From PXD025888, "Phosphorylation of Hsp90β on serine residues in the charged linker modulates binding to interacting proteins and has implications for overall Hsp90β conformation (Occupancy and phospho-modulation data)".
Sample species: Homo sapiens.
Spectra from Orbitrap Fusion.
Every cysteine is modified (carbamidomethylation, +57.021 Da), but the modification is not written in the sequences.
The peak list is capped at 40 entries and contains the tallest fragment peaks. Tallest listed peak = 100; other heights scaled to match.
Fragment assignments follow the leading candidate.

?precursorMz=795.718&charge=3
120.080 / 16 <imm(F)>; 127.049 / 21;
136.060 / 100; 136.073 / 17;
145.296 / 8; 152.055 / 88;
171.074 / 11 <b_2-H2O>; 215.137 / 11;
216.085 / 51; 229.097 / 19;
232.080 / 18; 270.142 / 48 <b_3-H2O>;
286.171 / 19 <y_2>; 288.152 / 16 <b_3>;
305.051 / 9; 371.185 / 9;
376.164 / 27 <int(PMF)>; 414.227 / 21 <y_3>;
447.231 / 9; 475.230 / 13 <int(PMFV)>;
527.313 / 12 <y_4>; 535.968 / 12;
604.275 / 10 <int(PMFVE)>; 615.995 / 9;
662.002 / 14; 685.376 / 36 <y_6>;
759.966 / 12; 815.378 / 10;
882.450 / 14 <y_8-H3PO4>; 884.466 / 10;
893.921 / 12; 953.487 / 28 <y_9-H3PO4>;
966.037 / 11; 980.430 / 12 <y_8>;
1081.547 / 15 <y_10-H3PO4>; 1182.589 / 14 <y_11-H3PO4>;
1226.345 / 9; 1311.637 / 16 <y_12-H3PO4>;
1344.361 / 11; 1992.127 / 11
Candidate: STVLTPMFVETQAS(ph)QGTLQTR(+10)
Match confidence: 0.99
Modifications: phosphorylation on S14 and a heavy SILAC label on R21; Chemical formula: C92[13C]6H164N23[15N]4O37PS; Monoisotopic mass: 2384.1322 Da; Source protein: DNA-dependent protein kinase catalytic subunit (PRKDC, P78527); Measured neutral mass: 2384.132 Da